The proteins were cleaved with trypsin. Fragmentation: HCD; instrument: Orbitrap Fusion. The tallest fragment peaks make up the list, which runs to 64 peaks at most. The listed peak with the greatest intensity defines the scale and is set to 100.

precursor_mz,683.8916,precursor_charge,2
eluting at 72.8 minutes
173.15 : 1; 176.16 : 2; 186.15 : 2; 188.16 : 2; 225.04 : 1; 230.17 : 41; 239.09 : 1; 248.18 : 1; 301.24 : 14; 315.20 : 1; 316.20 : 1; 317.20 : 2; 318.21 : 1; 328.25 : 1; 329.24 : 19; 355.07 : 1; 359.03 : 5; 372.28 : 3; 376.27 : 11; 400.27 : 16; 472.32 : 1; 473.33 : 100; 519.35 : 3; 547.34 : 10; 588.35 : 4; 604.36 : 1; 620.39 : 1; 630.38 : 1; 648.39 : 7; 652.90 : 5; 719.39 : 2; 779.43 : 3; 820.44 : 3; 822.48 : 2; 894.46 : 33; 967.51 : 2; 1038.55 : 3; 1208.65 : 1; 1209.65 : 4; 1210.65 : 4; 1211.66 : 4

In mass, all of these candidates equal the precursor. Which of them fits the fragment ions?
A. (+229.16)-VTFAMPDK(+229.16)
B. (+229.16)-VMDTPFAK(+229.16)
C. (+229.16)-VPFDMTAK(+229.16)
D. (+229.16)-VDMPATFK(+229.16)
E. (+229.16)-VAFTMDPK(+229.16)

The answer is E.

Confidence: secure, 99%
Fragment ions:
* 376.27 = y1
* 473.33 = y2
* 588.35 = y3
* 719.39 = y4
* 820.44 = y5
* 967.51 = y6
* 1038.55 = y7
* 329.24 = b1
* 400.27 = b2
* 547.34 = b3
* 648.39 = b4
* 779.43 = b5
* 894.46 = b6
* 630.38 = b4-H2O
* 301.24 = a1
* 372.28 = a2
* 519.35 = a3
* 620.39 = a4
* 230.17 = cleaved tag